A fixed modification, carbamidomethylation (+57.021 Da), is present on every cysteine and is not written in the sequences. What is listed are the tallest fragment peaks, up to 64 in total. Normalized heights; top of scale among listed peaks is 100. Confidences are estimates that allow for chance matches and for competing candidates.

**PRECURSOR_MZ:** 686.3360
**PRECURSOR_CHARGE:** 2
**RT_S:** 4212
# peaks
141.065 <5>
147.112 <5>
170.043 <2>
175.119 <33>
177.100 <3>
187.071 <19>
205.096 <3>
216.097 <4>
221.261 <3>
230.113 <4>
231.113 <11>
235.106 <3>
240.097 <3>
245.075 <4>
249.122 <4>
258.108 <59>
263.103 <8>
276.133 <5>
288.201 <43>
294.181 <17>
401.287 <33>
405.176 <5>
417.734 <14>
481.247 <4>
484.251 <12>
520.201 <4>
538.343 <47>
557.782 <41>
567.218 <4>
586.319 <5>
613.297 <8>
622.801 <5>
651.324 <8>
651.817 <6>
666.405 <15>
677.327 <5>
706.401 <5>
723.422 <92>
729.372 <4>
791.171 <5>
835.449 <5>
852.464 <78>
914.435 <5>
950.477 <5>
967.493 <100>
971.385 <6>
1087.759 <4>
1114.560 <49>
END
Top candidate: AGEFDEGQHILR
Certainty: near certain, 99%
PTMs: none
Molecular formula: C59H90N18O20
Calculated mass: 1370.6579 Da
Error: -0.3 ppm
Matched intensity: 87%
From protein: Glutamine--tRNA ligase (glnS, Q6MN89)
Precursor neutral mass: 1370.657 Da
Order not shown by the fragments: A1-E3
Fragment annotation: [(967.493, "y8"), (723.422, "y6"), (852.464, "y7"), (258.108, "b3"), (1114.560, "y9"), (538.343, "y4"), (288.201, "y2"), (557.782, "y9^2"), (401.287, "y3"), (175.119, "y1"), (187.071, "int GE"), (666.405, "y5"), (417.734, "y7-H2O^2"), (484.251, "y8^2"), (263.103, "int FD"), (613.297, "y10-H2O^2"), (971.385, "b9"), (835.449, "y7-NH3"), (706.401, "y6-NH3"), (677.327, "p-H2O^2"), (405.176, "b4"), (950.477, "y8-NH3"), (520.201, "b5"), (230.113, "a3"), (245.075, "int DE"), (240.097, "b3-H2O"), (235.106, "int FD-CO")]

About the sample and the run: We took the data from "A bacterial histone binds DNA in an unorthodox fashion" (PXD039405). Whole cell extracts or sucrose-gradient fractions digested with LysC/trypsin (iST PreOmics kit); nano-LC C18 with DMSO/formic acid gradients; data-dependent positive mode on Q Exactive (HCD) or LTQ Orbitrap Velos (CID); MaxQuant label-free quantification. Sample conditions: organism: Bdellovibrio bacteriovorus; material: cells; extract: whole cell extract; method: Q Exactive, HCD, 120 min gradient. Enzymatic digestion was performed using trypsin. The spectra were recorded with HCD fragmentation.